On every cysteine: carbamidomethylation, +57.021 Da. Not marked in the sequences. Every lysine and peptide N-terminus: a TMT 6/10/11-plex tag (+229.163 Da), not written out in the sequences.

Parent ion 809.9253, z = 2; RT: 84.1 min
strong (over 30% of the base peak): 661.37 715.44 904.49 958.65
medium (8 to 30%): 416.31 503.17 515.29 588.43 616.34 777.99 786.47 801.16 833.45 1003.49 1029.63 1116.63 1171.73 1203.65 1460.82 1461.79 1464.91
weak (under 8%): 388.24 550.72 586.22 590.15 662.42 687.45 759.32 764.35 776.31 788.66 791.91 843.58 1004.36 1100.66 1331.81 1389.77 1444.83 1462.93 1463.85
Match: GESLVAGDAAACIR (prob. 0.99)
Modifications: only the fixed ones; Molecular formula: C64[13C]4H116N19[15N]O23S; Precursor error: +0.8 ppm; Explained intensity: 83%; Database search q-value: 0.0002; Organism: Paratrimastix pyriformis; Measured neutral mass: 1617.836 Da; Residues the ladder does not order: G1-E2
Ion assignments:
  661.37 y6
  958.65 b8
  715.44 b5
  904.49 y9
  616.34 b4
  786.47 b6
  801.16 p-H2O^2
  1003.49 y10
  1203.65 y12
  833.45 y8
  416.31 b2
  503.17 b3
  1171.73 b11
  1116.63 y11
  1029.63 b9
  588.43 a4
  776.31 y7
  1100.66 b10
  1444.83 b13
  388.24 a2
  1331.81 b12
  687.45 a5
  662.42 y6 isotope
  759.32 y7-NH3
  1004.36 y10 isotope
  843.58 b7

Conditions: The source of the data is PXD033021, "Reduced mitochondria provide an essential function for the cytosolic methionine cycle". The sample was prepared from Paratrimastix pyriformis. Enzyme used for proteolysis: trypsin. Recorded with CID fragmentation (instrument: Orbitrap Fusion). Fragments were measured at unit resolution, so match them within 0.5 m/z.